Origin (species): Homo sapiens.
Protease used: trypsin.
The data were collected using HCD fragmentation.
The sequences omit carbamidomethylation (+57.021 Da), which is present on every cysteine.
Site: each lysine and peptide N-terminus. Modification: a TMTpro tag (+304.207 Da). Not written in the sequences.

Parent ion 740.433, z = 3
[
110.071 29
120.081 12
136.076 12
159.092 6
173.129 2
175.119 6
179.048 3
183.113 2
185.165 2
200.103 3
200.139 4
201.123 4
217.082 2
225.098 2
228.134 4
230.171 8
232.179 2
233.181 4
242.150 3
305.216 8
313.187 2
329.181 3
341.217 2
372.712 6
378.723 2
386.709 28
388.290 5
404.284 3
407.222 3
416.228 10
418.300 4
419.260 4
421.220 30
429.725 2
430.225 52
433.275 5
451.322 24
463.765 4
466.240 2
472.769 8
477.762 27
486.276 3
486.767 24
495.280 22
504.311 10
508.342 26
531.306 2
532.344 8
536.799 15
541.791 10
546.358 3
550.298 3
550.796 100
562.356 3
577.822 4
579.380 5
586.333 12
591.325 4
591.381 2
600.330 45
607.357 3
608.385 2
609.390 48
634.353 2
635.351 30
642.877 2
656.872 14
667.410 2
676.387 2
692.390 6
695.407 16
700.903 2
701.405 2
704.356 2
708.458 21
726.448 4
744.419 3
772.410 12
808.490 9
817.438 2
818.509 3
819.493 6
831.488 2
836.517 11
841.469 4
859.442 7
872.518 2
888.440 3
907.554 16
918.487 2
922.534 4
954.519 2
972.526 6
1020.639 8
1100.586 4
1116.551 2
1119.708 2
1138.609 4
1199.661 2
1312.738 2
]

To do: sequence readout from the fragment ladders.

From precursor m/z 740.433 and charge 3+, the neutral mass comes to 2218.277 Da.

y series, reading in from the C-terminus, initial value water plus a proton (19.018):
y1 451.322: +432.304 = K(+304.21)
y2 508.342: +57.020 = G
y3 609.390: +101.048 = T
y4 708.458: +99.068 = V
y5 836.517: +128.059 = Q
y6 907.554: +71.037 = A
y7 1020.639: +113.085 = L/I
y8 1119.708: +99.069 = V
The last y ion falls 1099.58 short of MH+, which corresponds to a gap, not read here

b-ion series, N-terminus onward, starting at 1.007 (a proton):
b1 433.275: +432.268 = Q with the terminal +304.21
b2 504.311: +71.036 = A
b3 635.351: +131.040 = M
b4 772.410: +137.059 = H
b5 859.442: +87.032 = S
b6 972.526: +113.084 = L/I
b7 1100.586: +128.060 = Q
b8 1199.661: +99.075 = V
b9 1312.738: +113.077 = L/I

Record: peptide QAMHSLQVLAQVTGK, matched; mass 2218.275 Da, calculated. Caveat: nothing in these steps tells L from I.

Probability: 0.99
Interpreted peaks: y1 (451.322), y2 (508.342), y3 (609.390), y4 (708.458), y5 (836.517), y6 (907.554), y7 (1020.639), y8 (1119.708), b1 (433.275), b2 (504.311), b3 (635.351), b4 (772.410), b4(2+) (386.709), b5 (859.442), b5(2+) (430.225), b6 (972.526), b6(2+) (486.767), b7 (1100.586), b7(2+) (550.796), b8 (1199.661), b8(2+) (600.330), b9 (1312.738), b9(2+) (656.872), b10(2+) (692.390), y3-H2O (591.381), y5-H2O (818.509), y5-NH3 (819.493), b5-H2O(2+) (421.220), b6-H2O (954.519), b6-H2O(2+) (477.762), b7-H2O(2+) (541.791), b8-H2O(2+) (591.325), a3 (607.357), a4 (744.419), int. SL-CO (173.129), int. SL-H2O (183.113), int. AQ (200.103), int. QV-CO (200.139), int. SL (201.123), int. HS (225.098), int. QV (228.134), int. LQ (242.150), int. LAQ (313.187), int. SLQ (329.181), int. LQV (341.217), int. HSLQ (466.240), Imm-H (110.071), cleaved tag (305.216)